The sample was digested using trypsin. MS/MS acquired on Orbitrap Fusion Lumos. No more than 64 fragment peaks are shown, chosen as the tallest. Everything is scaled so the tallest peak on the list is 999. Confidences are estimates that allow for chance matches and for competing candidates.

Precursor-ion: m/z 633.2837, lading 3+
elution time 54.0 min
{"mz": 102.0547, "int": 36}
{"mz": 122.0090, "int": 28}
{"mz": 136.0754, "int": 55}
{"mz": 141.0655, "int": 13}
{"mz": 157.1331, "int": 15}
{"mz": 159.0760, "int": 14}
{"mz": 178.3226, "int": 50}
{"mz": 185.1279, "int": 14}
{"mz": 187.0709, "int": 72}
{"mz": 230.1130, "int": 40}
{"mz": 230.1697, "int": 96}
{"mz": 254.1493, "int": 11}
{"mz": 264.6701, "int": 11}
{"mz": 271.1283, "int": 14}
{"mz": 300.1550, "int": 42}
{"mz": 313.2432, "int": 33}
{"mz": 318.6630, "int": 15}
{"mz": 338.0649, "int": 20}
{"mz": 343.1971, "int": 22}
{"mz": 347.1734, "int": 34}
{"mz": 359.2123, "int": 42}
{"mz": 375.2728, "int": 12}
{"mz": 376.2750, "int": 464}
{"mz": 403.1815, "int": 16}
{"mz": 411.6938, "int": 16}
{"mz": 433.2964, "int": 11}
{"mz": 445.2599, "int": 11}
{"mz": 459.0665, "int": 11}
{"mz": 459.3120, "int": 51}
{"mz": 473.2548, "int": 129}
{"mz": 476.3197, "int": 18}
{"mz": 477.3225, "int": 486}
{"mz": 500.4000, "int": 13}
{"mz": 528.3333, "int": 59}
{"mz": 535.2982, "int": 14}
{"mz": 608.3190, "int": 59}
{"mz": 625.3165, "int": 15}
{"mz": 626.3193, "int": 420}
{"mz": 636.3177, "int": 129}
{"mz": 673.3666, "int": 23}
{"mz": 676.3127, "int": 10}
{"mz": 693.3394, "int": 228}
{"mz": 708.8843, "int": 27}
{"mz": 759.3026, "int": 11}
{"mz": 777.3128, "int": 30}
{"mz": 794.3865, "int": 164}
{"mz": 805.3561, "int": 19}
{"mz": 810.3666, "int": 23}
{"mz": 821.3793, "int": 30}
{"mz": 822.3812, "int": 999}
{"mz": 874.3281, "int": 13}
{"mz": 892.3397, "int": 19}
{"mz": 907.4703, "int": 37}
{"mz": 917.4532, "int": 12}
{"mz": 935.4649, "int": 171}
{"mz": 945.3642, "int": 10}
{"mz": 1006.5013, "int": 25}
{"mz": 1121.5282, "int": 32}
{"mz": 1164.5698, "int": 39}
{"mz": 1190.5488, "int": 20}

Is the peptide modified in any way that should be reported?
The answer is yes: a TMT 6/10/11-plex tag on the N-terminus, trioxidation on C9, methylthio (MMTS) blocking on C10 and a TMT 6/10/11-plex tag on K12.

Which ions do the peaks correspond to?
376.2750 = y1, 477.3225 = y2, 626.3193 = y3, 777.3128 = y4, 892.3397 = y5, 359.2123 = b1, 473.2548 = b2, 636.3177 = b3, 693.3394 = b4, 822.3812 = b5, 935.4649 = b6, 1006.5013 = b7, 1121.5282 = b8, 459.3120 = y2-H2O, 759.3026 = y4-H2O, 874.3281 = y5-H2O, 945.3642 = y6-H2O, 676.3127 = b4-NH3, 805.3561 = b5-NH3, 917.4532 = b6-H2O, 445.2599 = a2, 608.3190 = a3, 794.3865 = a5, 907.4703 = a6, 157.1331 = int(LA-CO), 159.0760 = int(GE-CO), 185.1279 = int(LA), 187.0709 = int(GE), 300.1550 = int(GEL), 338.0649 = int(ADC(triox)), 102.0547 = imm. E, 136.0754 = imm. Y, 230.1697 = whole tag

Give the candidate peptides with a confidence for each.
  (tmt)-ENYGELADC(triox)C(mmts)TK(tmt)	0.90